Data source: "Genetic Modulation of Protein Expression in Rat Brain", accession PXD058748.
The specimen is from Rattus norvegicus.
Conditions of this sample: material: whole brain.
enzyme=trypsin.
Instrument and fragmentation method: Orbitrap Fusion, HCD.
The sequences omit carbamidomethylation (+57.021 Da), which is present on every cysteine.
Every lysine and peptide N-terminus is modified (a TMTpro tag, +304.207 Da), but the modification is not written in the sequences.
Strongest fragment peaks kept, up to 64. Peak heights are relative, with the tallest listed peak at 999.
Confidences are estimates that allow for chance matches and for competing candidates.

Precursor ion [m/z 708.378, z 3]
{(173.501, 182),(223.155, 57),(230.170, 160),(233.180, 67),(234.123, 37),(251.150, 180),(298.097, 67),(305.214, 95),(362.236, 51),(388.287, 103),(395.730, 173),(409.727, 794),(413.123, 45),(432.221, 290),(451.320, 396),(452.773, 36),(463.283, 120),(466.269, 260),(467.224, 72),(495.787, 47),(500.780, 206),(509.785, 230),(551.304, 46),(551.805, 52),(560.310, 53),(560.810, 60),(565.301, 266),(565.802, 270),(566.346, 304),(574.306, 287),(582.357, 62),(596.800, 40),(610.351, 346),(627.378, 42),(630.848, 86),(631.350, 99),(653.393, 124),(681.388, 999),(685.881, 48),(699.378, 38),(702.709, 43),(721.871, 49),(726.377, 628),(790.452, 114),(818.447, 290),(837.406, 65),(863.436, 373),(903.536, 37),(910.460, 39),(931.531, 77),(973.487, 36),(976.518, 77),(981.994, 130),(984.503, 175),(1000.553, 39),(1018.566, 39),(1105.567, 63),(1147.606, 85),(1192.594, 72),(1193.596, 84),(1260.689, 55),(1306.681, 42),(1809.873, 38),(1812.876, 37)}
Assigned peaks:
y1 +K	451.320
y2 +D	566.346
y3 +C	726.377
y4 +H	863.436
y4²⁺	432.221
y5 +L	976.518
y6 +E	1105.567
y7 +S	1192.594
y7²⁺	596.800
y9²⁺ +HL	721.871
b1 +G	362.236
b2 +T	463.283
b3 +F	610.351
b4 +A	681.388
b5 +H	818.447
b5²⁺	409.727
b6 +L	931.531
b6²⁺	466.269
b7 +S	1018.566
b7²⁺	509.785
b8 +E	1147.606
b8²⁺	574.306
b9 +L	1260.689
b9²⁺	630.848
b10²⁺ +H	699.378
b7-H2O	1000.553
b7-H2O²⁺	500.780
b8-H2O²⁺	565.301
a3	582.357
a4	653.393
a5	790.452
a6	903.536
parent-NH3³⁺	702.709
internal HL-CO	223.155
internal HL	251.150
internal HC	298.097
internal HCD	413.123
internal HLSE	467.224
tag ion	305.214
b8-H2O²⁺ M+1	565.802
b9²⁺ M+1	631.350
y7 M+1	1193.596
Top candidate: GTFAHLSELHCDK
P(correct): 0.99
Modified residues: only the fixed ones
Intensity explained: 83%
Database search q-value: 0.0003
Observed mass: 2122.112 Da